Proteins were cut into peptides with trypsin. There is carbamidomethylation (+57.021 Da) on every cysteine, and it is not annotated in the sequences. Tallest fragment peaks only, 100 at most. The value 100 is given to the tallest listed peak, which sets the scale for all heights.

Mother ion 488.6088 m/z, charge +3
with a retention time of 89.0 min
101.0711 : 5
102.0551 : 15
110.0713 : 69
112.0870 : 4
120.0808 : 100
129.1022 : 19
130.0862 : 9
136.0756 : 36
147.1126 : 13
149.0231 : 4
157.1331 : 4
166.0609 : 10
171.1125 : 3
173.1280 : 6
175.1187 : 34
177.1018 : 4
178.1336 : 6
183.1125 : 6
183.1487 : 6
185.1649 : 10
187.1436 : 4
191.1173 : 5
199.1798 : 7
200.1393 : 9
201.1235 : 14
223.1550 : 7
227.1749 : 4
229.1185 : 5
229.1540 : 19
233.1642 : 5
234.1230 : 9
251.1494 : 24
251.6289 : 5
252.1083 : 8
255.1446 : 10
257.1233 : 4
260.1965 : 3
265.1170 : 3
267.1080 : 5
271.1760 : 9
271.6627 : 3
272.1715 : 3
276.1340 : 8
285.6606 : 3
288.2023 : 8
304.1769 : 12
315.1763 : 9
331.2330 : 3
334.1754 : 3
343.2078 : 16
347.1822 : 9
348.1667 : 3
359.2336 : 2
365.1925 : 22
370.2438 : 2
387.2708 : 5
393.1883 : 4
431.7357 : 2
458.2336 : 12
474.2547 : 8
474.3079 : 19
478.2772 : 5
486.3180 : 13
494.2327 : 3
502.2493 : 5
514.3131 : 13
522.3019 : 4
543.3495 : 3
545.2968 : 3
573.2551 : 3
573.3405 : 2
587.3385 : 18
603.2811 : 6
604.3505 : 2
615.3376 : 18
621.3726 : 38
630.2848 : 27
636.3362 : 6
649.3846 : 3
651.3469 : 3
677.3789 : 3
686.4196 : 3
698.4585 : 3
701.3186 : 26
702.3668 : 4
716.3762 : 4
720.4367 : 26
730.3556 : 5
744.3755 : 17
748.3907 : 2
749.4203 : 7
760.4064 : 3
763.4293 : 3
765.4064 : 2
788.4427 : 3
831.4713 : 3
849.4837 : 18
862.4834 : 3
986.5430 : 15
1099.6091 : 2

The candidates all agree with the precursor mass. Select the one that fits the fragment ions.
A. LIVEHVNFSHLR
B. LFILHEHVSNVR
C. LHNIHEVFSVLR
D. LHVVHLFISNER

LHNIHEVFSVLR, choice C.

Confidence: high, 99%
Ions assigned: 120.08 [imm. F], 110.07 [imm. H], 621.37 [y5], 175.12 [y1], 720.44 [y6], 251.15 [b2], 365.19 [b3], 474.31 [y4], 587.34 [a5], 615.34 [b5], 849.48 [y7], 744.38 [b6], 102.06 [imm. E], 986.54 [y8], 201.12 [int EV-CO], 271.18 [y2-NH3], 347.18 [b3-H2O], 252.11 [int HN], 288.20 [y2], 223.16 [a2], 636.34 [b11-H2O++], 502.25 [int HNIH], 478.28 [b4], 387.27 [y3], 267.11 [int HE], 229.12 [int EV], 112.09 [imm. R-NH3], 334.18 [int VFS], 348.17 [b3-NH3], 494.23 [int NIHE], 831.47 [y7-H2O], 1099.61 [y9], 604.35 [y5-NH3], 370.24 [y3-NH3]